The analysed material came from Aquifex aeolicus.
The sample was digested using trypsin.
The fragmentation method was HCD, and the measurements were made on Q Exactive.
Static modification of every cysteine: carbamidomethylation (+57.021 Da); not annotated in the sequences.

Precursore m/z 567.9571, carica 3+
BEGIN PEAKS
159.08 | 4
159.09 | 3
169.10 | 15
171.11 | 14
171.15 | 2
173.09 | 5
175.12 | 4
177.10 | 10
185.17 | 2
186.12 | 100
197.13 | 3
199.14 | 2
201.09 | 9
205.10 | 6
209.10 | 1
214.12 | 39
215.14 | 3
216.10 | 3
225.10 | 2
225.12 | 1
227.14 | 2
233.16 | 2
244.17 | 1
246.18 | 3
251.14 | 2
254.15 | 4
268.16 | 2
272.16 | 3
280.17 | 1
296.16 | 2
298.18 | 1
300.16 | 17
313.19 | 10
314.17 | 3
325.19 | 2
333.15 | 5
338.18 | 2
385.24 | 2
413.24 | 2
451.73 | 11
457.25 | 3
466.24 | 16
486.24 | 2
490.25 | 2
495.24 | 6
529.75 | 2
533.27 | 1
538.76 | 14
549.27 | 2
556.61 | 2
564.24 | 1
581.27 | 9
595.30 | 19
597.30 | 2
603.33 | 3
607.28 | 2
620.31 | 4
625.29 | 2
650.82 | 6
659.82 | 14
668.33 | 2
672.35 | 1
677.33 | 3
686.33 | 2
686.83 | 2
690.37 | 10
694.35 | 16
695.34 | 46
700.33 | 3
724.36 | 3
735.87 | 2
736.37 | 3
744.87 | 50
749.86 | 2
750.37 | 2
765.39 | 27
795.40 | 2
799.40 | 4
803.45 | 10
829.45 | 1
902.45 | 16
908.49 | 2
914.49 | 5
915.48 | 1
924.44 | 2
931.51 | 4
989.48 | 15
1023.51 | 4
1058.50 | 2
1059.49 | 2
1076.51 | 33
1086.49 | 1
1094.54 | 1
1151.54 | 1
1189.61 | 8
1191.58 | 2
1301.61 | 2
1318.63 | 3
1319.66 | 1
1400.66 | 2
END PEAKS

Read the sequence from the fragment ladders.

The precursor sits at m/z 567.9571 with charge 3+, so the neutral mass is 1700.849 Da.

y ladder (C-terminus first), start = water + proton (19.018):
y1 175.12: +156.10 = R
y2 338.18: +163.06 = Y
y3 466.24: +128.06 = Q
y4 581.27: +115.03 = D
y5 694.35: +113.08 = L/I
y6 765.39: +71.04 = A
y7 902.45: +137.06 = H
y8 989.48: +87.03 = S
y9 1076.51: +87.03 = S
y10 1189.61: +113.10 = L/I
y11 1318.63: +129.02 = E
Going from the last y ion to the whole peptide (MH+): 383.23 = a gap, left open

b series, read from the N-terminus, beginning at a proton (1.007):
b2 214.12: +213.11 = a gap consistent with G + R, or N + V
b3 313.19: +99.07 = V

The complement of y 1318.63 lies 71.04 from b 313.19: A

Putting the steps together: [213.11]VAELSSHALDQYR. This is not a full sequence. Each L may be isoleucine.

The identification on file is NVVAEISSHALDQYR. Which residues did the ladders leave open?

The gap of 213.11 is NV, calculated 213.111.
The whole peptide comes to 1700.848 Da, against 1700.849 measured.

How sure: 0.99
Marked peaks: 171.11 [internal VA]; 171.15 [internal VV-CO]; 173.09 [internal AE-CO]; 175.12 [y1]; 186.12 [a2]; 199.14 [internal VV]; 201.09 [internal AE]; 209.10 [internal HA]; 214.12 [b2]; 225.10 [internal SH]; 296.16 [b3-NH3]; 300.16 [internal VAE]; 313.19 [b3]; 314.17 [internal AEI]; 338.18 [y2]; 413.24 [internal VAEI]; 451.73 [y7 2+]; 466.24 [y3]; 486.24 [y8-H2O 2+]; 495.24 [y8 2+]; 529.75 [y9-H2O 2+]; 538.76 [y9 2+]; 564.24 [y4-NH3]; 581.27 [y4]; 595.30 [y10 2+]; 650.82 [y11-H2O 2+]; 659.82 [y11 2+]; 686.33 [y12-H2O 2+]; 686.83 [y12-NH3 2+]; 694.35 [y5]; 695.34 [y12 2+]; 735.87 [y13-H2O 2+]; 736.37 [y13-H2O 2+ 13C]; 744.87 [y13 2+]; 765.39 [y6]; 902.45 [y7]; 989.48 [y8]; 1058.50 [y9-H2O]; 1059.49 [y9-NH3]; 1076.51 [y9]; 1189.61 [y10]; 1301.61 [y11-NH3]; 1318.63 [y11]
Further peaks fit a co-eluting peptide: GFQLSLEDVK, charge 2, m/z 568.30; its peaks: 205.10 [b2]; 246.18 [y2]; 333.15 [b3]; 490.25 [y4]; 533.27 [b5]; 603.33 [y5]; 690.37 [y6]; 803.45 [y7]; 931.51 [y8]